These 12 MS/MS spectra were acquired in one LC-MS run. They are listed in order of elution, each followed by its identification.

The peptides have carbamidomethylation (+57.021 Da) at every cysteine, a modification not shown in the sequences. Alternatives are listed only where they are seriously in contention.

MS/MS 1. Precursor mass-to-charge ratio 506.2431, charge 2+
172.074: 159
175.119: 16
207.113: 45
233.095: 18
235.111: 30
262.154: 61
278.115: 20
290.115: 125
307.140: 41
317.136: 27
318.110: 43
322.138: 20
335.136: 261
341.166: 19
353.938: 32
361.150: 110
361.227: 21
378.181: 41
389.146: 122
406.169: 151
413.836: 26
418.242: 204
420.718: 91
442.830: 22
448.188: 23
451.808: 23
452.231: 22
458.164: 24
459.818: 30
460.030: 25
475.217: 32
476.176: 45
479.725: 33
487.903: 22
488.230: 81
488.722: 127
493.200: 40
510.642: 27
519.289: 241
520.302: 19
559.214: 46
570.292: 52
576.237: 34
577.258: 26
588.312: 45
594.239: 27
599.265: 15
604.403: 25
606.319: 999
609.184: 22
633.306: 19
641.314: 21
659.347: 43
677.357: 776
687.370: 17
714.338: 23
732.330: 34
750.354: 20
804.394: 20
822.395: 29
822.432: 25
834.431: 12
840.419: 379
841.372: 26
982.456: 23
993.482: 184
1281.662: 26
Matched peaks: 175.119 -> y1; 262.154 -> y2; 361.227 -> y3; 418.242 -> y4; 519.289 -> y5; 606.319 -> y6; 677.357 -> y7; 840.419 -> y8; 420.718 -> y8(2+); 172.074 -> b2; 335.136 -> b3; 406.169 -> b4; 493.200 -> b5; 594.239 -> b6; 750.354 -> b8; 588.312 -> y6-H2O; 659.347 -> y7-H2O; 822.395 -> y8-H2O; 317.136 -> b3-H2O; 318.110 -> b3-NH3; 389.146 -> b4-NH3; 476.176 -> b5-NH3; 576.237 -> b6-H2O; 732.330 -> b8-H2O; 307.140 -> a3; 378.181 -> a4; 207.113 -> internal YA-CO; 235.111 -> internal YA; 278.115 -> internal NY; 322.138 -> internal YAS
Assignment: GNYASTGVSR (prob. 99%)
Precursor mass error: -6.4 ppm
Backbone bonds with an ion: 8 of 9

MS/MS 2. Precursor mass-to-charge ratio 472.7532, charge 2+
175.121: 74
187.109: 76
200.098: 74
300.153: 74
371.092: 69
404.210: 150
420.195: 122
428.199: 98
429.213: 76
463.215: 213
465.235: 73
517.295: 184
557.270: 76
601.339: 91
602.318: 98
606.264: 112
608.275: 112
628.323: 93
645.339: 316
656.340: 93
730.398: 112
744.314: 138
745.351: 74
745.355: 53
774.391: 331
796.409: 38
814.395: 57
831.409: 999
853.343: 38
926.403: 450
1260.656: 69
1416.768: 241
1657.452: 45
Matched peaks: 404.210 -> y4; 517.295 -> y5; 645.339 -> y6; 774.391 -> y7; 831.409 -> y8; 300.153 -> b3; 428.199 -> b4; 628.323 -> y6-NH3; 814.395 -> y8-NH3
Assignment: LGEQLDAAK (prob. 99%)
Precursor mass error: -5.9 ppm
Backbone bonds with an ion: 5 of 8

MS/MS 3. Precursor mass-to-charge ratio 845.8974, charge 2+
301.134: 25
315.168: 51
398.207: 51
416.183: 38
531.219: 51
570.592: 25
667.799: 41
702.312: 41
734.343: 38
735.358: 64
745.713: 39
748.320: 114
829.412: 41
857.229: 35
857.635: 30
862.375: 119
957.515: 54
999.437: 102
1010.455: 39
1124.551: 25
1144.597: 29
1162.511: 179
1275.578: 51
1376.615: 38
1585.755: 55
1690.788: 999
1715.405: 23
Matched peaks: 748.320 -> y7; 862.375 -> y8; 999.437 -> y9; 1162.511 -> y10; 1275.578 -> y11; 1376.615 -> y12; 315.168 -> b3; 829.412 -> b7; 1585.755 -> y14-H2O; 398.207 -> b4-H2O; 1690.788 -> precursor
Assignment: SNITIYHNPACGTSR (prob. 90%)
Precursor mass error: -5.4 ppm
Backbone bonds with an ion: 6 of 14

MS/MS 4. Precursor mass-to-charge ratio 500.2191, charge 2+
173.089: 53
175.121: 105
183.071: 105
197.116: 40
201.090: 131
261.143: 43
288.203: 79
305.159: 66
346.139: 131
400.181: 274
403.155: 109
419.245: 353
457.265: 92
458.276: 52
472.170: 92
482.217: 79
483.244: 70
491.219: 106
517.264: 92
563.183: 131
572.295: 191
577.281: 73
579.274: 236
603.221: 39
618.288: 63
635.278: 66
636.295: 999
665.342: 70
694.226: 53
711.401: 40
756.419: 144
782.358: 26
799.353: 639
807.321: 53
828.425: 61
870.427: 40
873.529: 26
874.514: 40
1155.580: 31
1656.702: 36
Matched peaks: 175.121 -> y1; 288.203 -> y2; 419.245 -> y3; 579.274 -> y4; 636.295 -> y5; 799.353 -> y6; 400.181 -> y6(2+); 870.427 -> y7; 201.090 -> b2; 782.358 -> y6-NH3; 183.071 -> b2-H2O; 346.139 -> b3-H2O; 403.155 -> b4-H2O; 563.183 -> b5-H2O; 694.226 -> b6-H2O; 807.321 -> b7-H2O; 173.089 -> a2; 491.219 -> precursor-H2O(2+)
Assignment: EAYGCMLR (prob. 99%)
Precursor mass error: -7.7 ppm
Backbone bonds with an ion: 7 of 7

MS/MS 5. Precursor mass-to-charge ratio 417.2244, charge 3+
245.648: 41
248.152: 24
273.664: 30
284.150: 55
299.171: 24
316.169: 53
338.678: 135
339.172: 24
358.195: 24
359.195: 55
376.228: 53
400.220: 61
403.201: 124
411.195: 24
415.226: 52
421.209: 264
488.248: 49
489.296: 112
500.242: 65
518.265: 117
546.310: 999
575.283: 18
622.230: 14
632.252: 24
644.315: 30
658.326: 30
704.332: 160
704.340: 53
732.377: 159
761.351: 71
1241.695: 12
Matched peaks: 248.152 -> y2; 376.228 -> y3; 489.296 -> y4; 546.310 -> y5; 273.664 -> y5(2+); 732.377 -> y6; 415.226 -> y7(2+); 421.209 -> b4; 518.265 -> b5; 704.340 -> b6; 761.351 -> b7; 358.195 -> y3-H2O; 359.195 -> y3-NH3; 316.169 -> b3-H2O; 403.201 -> b4-H2O; 500.242 -> b5-H2O; 299.171 -> internal GLQ
Assignment: HPVSPWGLQTK (prob. 99%)
Precursor mass error: -8.1 ppm
Backbone bonds with an ion: 6 of 10

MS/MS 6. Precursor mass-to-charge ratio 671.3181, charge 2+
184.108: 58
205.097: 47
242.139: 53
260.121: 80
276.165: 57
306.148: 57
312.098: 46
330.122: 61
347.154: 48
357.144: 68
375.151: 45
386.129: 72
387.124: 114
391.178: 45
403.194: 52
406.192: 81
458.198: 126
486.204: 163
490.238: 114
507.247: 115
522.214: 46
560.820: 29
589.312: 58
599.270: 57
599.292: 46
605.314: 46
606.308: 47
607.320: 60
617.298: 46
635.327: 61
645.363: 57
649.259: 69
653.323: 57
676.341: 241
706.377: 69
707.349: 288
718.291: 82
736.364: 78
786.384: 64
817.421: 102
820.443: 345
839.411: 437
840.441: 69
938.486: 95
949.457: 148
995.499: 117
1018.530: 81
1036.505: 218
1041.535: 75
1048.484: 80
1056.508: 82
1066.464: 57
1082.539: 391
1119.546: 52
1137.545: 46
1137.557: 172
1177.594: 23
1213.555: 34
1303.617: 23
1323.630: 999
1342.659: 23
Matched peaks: 276.165 -> y2; 391.178 -> y3; 490.238 -> y4; 589.312 -> y5; 676.341 -> y6; 839.411 -> y7; 938.486 -> y8; 995.499 -> y9; 1082.539 -> y10; 1213.555 -> y11; 1066.464 -> b10; 330.122 -> b3-NH3; 387.124 -> b4-NH3; 486.204 -> b5-NH3; 649.259 -> b6-NH3; 1048.484 -> b10-H2O
Assignment: QMSGVYSVVDEK (prob. 99%)
Precursor mass error: -4.9 ppm
Backbone bonds with an ion: 10 of 11

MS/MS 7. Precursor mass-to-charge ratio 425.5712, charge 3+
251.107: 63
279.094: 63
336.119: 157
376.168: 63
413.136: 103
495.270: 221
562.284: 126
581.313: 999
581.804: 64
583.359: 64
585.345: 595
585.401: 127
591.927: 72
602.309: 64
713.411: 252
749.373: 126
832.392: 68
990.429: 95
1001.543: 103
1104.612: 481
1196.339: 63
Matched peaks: 585.345 -> y5; 713.411 -> y6; 495.270 -> y8(2+); 1104.612 -> y9; 581.313 -> y10(2+); 562.284 -> b5; 279.094 -> internal DY; 336.119 -> internal GDY
Assignment: LGDYLKPLAER (prob. 90%)
Precursor mass error: -8.8 ppm
Backbone bonds with an ion: 5 of 10

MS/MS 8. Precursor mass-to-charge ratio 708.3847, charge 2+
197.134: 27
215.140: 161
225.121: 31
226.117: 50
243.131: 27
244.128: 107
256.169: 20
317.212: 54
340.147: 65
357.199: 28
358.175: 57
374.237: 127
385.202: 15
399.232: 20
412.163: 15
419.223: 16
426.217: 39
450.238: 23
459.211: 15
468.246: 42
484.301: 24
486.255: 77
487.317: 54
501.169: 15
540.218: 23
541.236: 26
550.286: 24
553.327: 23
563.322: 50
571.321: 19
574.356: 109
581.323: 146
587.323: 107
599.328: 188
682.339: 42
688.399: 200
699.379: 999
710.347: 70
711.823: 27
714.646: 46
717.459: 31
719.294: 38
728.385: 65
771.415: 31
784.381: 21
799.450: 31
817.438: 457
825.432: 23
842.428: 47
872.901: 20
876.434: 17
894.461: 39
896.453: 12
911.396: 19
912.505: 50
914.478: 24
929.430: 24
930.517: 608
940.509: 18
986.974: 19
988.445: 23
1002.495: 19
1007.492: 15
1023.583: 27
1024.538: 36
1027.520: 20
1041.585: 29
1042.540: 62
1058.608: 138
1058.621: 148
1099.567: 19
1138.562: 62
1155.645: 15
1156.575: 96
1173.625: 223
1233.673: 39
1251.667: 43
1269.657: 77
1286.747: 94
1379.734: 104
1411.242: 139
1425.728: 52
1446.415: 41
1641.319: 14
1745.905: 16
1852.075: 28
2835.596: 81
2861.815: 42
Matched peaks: 317.212 -> y3; 374.237 -> y4; 487.317 -> y5; 574.356 -> y6; 688.399 -> y7; 817.438 -> y8; 930.517 -> y9; 1058.621 -> y10; 1173.625 -> y11; 587.323 -> y11(2+); 1286.747 -> y12; 243.131 -> b2; 358.175 -> b3; 486.255 -> b4; 599.328 -> b5; 728.385 -> b6; 842.428 -> b7; 929.430 -> b8; 1042.540 -> b9; 1099.567 -> b10; 550.286 -> b10(2+); 1156.575 -> b11; 1269.657 -> b12; 357.199 -> y4-NH3; 799.450 -> y8-H2O; 912.505 -> y9-H2O; 1041.585 -> y10-NH3; 1155.645 -> y11-H2O; 225.121 -> b2-H2O; 340.147 -> b3-H2O; 468.246 -> b4-H2O; 581.323 -> b5-H2O; 710.347 -> b6-H2O; 1024.538 -> b9-H2O; 1138.562 -> b11-H2O; 1251.667 -> b12-H2O; 215.140 -> a2; 699.379 -> precursor-H2O(2+); 244.128 -> internal DK
Assignment: ELDKLENSLGGIK (prob. 99%)
Precursor mass error: -8.4 ppm
Backbone bonds with an ion: 12 of 12

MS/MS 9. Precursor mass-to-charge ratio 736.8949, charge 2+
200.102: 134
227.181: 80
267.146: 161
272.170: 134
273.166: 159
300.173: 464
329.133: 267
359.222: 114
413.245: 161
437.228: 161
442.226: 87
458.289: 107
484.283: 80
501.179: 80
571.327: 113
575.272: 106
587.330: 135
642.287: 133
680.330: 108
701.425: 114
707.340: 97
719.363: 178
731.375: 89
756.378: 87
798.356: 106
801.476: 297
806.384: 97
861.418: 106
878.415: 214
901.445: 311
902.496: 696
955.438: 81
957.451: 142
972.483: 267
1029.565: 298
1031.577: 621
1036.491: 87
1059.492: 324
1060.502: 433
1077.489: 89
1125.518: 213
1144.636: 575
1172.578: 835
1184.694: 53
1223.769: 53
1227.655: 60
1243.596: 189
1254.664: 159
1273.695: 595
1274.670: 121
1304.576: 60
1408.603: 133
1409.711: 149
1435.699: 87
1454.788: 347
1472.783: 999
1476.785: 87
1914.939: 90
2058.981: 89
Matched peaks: 458.289 -> y4; 587.330 -> y5; 801.476 -> y7; 902.496 -> y8; 1031.577 -> y9; 1144.636 -> y10; 1273.695 -> y11; 200.102 -> b2; 329.133 -> b3; 442.226 -> b4; 1227.655 -> b11; 1472.783 -> precursor
Assignment: AQEIETTIEVLAR (prob. 99%)
Precursor mass error: -8.8 ppm
Backbone bonds with an ion: 8 of 12

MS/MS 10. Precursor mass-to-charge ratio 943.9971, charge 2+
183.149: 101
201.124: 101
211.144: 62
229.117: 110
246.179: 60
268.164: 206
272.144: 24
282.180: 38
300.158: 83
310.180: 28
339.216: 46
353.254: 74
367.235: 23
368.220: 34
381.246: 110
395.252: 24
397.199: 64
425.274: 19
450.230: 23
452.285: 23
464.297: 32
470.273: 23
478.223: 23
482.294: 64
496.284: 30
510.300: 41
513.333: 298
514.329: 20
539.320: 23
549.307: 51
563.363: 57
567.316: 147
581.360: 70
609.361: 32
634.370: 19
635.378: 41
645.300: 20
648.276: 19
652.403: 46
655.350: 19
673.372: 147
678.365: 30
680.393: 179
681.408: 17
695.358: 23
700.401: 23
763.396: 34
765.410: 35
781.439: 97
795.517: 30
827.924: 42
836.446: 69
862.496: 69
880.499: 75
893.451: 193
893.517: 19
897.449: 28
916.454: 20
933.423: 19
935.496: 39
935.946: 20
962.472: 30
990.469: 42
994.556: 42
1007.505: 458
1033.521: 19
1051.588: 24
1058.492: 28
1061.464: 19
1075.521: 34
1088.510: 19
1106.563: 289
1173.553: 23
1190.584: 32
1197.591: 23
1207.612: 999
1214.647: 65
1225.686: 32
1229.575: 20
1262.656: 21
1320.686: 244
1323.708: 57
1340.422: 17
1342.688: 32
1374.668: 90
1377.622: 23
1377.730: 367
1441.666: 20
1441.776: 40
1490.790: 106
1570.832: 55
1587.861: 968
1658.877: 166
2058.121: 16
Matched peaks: 246.179 -> y2; 513.333 -> y5; 673.372 -> y6; 836.446 -> y7; 893.451 -> y8; 1007.505 -> y9; 1106.563 -> y10; 1207.612 -> y11; 1320.686 -> y12; 1377.730 -> y13; 1490.790 -> y14; 1587.861 -> y15; 1658.877 -> y16; 229.117 -> b2; 300.158 -> b3; 397.199 -> b4; 510.300 -> b5; 567.316 -> b6; 680.393 -> b7; 781.439 -> b8; 880.499 -> b9; 994.556 -> b10; 1051.588 -> b11; 1214.647 -> b12; 1374.668 -> b13; 990.469 -> y9-NH3; 1190.584 -> y11-NH3; 1570.832 -> y15-NH3; 549.307 -> b6-H2O; 862.496 -> b9-H2O; 1197.591 -> b12-NH3; 201.124 -> a2; 482.294 -> a5; 539.320 -> a6; 652.403 -> a7; 935.496 -> precursor-NH3(2+); 183.149 -> internal PL-CO; 211.144 -> internal PL; 268.164 -> internal PLG; 282.180 -> internal LAP; 367.235 -> internal PGIV; 381.246 -> internal PLGI; 581.360 -> internal PLGITV; 514.329 -> y5 13C; 681.408 -> b7 13C
Assignment: DLAPLGITVNGYCPGIVK (prob. 99%)
Precursor mass error: -9.3 ppm
Backbone bonds with an ion: 13 of 17

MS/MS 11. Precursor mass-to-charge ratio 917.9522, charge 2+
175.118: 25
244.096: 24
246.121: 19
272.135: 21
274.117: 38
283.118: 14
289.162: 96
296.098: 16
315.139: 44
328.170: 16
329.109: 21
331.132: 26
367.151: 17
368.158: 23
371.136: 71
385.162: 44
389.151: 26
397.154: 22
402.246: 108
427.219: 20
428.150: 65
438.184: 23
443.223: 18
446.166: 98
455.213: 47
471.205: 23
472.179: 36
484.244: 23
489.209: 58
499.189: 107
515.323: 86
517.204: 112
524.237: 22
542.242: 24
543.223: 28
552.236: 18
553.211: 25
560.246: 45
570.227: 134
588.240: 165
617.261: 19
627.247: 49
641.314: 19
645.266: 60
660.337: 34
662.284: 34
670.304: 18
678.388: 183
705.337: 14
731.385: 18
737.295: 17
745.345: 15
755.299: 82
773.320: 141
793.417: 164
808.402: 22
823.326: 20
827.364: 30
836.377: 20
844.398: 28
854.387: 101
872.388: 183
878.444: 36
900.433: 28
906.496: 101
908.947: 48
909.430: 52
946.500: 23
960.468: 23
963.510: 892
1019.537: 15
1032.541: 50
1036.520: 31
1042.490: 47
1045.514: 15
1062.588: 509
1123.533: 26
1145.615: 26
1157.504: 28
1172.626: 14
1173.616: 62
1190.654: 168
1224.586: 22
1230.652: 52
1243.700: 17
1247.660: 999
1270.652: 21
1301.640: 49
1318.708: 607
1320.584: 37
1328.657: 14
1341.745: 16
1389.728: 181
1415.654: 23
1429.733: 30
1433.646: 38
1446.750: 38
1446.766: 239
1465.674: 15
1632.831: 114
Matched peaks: 175.118 -> y1; 289.162 -> y2; 402.246 -> y3; 515.323 -> y4; 678.388 -> y5; 793.417 -> y6; 906.496 -> y7; 963.510 -> y8; 1062.588 -> y9; 1190.654 -> y10; 1247.660 -> y11; 1318.708 -> y12; 1389.728 -> y13; 1446.766 -> y14; 1632.831 -> y15; 389.151 -> b3; 446.166 -> b4; 517.204 -> b5; 588.240 -> b6; 645.266 -> b7; 773.320 -> b8; 872.388 -> b9; 1042.490 -> b11; 1157.504 -> b12; 1320.584 -> b13; 1433.646 -> b14; 272.135 -> y2-NH3; 946.500 -> y8-NH3; 1172.626 -> y10-H2O; 1173.616 -> y10-NH3; 1230.652 -> y11-NH3; 1429.733 -> y14-NH3; 808.402 -> y15-NH3(2+); 371.136 -> b3-H2O; 428.150 -> b4-H2O; 499.189 -> b5-H2O; 570.227 -> b6-H2O; 627.247 -> b7-H2O; 755.299 -> b8-H2O; 854.387 -> b9-H2O; 1415.654 -> b14-H2O; 489.209 -> a5; 560.246 -> a6; 617.261 -> a7; 844.398 -> a9; 908.947 -> precursor-H2O(2+); 909.430 -> precursor-NH3(2+); 246.121 -> internal SW-CO; 274.117 -> internal SW; 315.139 -> internal WGA
Assignment: DSWGAAGQVGLDYLINR (prob. 99%)
Precursor mass error: -6.1 ppm
Backbone bonds with an ion: 15 of 16

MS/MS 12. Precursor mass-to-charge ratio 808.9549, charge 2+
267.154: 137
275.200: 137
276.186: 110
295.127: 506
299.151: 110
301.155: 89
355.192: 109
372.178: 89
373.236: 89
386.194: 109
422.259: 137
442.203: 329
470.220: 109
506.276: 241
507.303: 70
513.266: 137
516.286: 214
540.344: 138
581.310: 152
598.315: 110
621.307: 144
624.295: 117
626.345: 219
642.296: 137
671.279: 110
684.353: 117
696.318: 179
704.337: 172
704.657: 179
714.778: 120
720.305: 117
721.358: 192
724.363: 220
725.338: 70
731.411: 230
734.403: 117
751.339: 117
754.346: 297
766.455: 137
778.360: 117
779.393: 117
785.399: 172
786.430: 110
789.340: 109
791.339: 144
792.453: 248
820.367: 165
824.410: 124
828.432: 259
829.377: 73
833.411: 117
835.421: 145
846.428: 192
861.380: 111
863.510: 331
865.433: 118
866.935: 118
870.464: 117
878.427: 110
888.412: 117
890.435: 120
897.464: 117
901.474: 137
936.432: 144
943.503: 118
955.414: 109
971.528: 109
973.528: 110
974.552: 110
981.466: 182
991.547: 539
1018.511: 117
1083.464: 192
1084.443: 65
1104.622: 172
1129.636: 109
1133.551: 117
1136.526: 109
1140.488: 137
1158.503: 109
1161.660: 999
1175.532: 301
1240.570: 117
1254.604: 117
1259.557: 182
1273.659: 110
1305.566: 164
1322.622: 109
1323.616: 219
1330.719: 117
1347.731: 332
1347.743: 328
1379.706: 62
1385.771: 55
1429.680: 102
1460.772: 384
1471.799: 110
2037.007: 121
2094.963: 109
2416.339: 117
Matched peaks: 275.200 -> y2; 422.259 -> y3; 792.453 -> y7; 863.510 -> y8; 991.547 -> y9; 1104.622 -> y10; 1161.660 -> y11; 581.310 -> y11(2+); 1347.743 -> y12; 1460.772 -> y13; 513.266 -> b5; 626.345 -> b6; 846.428 -> y8-NH3; 973.528 -> y9-H2O; 974.552 -> y9-NH3; 1330.719 -> y12-NH3
Assignment: GVIWGIQAAVEAFKK (prob. 99%)
Precursor mass error: -8.3 ppm
Backbone bonds with an ion: 9 of 14

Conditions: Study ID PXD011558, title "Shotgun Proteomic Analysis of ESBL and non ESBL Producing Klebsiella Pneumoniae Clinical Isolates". The sample analysed here came from Klebsiella pneumoniae subsp. pneumoniae KP5-1. Proteolysis: trypsin. For these measurements the instrument was TripleTOF 5600.